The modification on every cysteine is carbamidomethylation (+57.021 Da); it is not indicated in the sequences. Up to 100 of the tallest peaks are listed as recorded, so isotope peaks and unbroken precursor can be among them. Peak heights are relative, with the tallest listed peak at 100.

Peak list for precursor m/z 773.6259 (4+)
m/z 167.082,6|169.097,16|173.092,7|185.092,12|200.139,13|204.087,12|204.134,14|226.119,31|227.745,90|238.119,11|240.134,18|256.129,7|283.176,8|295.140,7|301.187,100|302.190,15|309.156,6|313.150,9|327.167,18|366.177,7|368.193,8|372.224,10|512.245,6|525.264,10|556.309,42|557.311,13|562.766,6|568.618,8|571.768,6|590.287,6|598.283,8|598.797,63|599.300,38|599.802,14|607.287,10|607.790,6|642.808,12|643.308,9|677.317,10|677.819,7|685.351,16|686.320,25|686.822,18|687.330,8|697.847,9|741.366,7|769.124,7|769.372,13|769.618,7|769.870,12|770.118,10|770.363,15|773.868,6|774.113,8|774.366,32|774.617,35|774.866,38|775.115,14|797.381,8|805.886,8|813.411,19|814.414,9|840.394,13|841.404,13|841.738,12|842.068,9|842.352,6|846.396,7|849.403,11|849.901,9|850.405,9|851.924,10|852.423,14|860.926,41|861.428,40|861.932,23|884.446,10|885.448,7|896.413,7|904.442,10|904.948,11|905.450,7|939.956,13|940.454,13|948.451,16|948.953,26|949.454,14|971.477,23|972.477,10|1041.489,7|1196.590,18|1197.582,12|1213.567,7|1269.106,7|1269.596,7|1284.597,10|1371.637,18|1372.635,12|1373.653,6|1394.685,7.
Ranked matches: {"AKPAAQSEEETAASPAASPTPQSAQEPSAPGK": 0.99}
Modified residues: none
Elemental formula: C129H207N37O51
Precursor mass error: +0.1 ppm
Matched intensity: 77%
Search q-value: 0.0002
Neutral mass: 3090.474 Da
Stretches of unproven order: A1-K2, P3-E10, P15-A16, P19-T20, P21-Q22, P27-S28, G31-K32
Annotated peaks: int. SP-H2O = 167.08, int. PA = 169.10, int. TA = 173.09, int. SP = 185.09, b(2)+ = 200.14, y(2)+ = 204.13, int. PQ = 226.12, int. ASP-H2O = 238.12, int. PAA = 240.13, int. ASP = 256.13, y(3)-H2O+ = 283.18, int. PQS-H2O = 295.14, y(3)+ = 301.19, y(3)+ iso1 = 302.19, int. TPQ-H2O = 309.16, int. PQS = 313.15, int. TPQ = 327.17, int. PAAQ = 368.19, y(4)+ = 372.22, b(10)-H2O++ = 512.25, int. PAASPT = 525.26, y(6)+ = 556.31, y(6)+ iso1 = 557.31, b(11)-H2O++ = 562.77, b(11)++ = 571.77, y(12)-NH3++ = 590.29, b(12)-H2O++ = 598.28, y(12)++ = 598.80, y(12)++ iso1 = 599.30, y(12)++ iso2 = 599.80, b(12)++ = 607.29, b(12)++ iso1 = 607.79, b(13)++ = 642.81, b(13)++ iso1 = 643.31, b(14)-H2O++ = 677.32, b(14)-H2O++ iso1 = 677.82, y(7)+ = 685.35, b(14)++ = 686.32, b(14)++ iso1 = 686.82, y(14)++ = 697.85, y(15)++ = 741.37, prec-H2O++++ = 769.12, prec-NH3++++ = 769.37, prec-NH3++++ iso1 = 769.62, prec-NH3++++ iso2 = 769.87, prec-NH3++++ iso3 = 770.12, b(16)++ = 770.36, b(17)++ = 805.89, y(8)+ = 813.41, y(8)+ iso1 = 814.41, b(18)-H2O++ = 840.39, b(18)++ = 849.40, b(18)++ iso1 = 849.90, b(18)++ iso2 = 850.41, y(18)-H2O++ = 851.92, y(18)-H2O++ iso1 = 852.42, y(18)++ = 860.93, y(18)++ iso1 = 861.43, y(18)++ iso2 = 861.93, y(9)+ = 884.45, y(9)+ iso1 = 885.45, y(19)++ = 904.44, y(19)++ iso1 = 904.95, y(19)++ iso2 = 905.45, y(20)++ = 939.96, y(20)++ iso1 = 940.45, b(20)++ = 948.45, b(20)++ iso1 = 948.95, b(20)++ iso2 = 949.45, y(10)+ = 971.48, y(10)+ iso1 = 972.48, b(10)+ = 1041.49, y(12)+ = 1196.59, b(12)+ = 1213.57, b(13)+ = 1284.60, b(14)+ = 1371.64, b(14)+ iso1 = 1372.64, y(14)+ = 1394.69

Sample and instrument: The sample was digested using trypsin. Fragmentation | HCD.